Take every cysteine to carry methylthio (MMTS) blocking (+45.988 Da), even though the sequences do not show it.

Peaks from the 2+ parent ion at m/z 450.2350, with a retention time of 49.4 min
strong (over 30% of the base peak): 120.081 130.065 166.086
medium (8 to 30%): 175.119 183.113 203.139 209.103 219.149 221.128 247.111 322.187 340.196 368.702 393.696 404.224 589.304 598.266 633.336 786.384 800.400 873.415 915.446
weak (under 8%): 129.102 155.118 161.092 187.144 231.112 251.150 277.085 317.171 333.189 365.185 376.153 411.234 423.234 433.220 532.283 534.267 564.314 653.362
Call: VM(ox)ELAHIA
How sure: probable, 90%
Alternative assignments: none found
Monoisotopic mass: 898.4582 Da
Explained intensity: 17%
Bonds covered: 6 of 7
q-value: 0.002
Organism: Marchantia polymorpha
Measured neutral mass: 898.455 Da
Specificity: one end was not made by the enzyme
Order not shown by the fragments: I7-A8
Assigned peaks:
183.113	b2-CH4SO
203.139	y2
247.111	b2
322.187	y3-H2O
340.196	y3
376.153	b3
411.234	y4
633.336	b6-CH4SO
653.362	y6
800.400	y7

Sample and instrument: The sample comes from Marchantia polymorpha. Peptides were produced with trypsin as the protease. These are HCD spectra acquired on Orbitrap Exploris 480.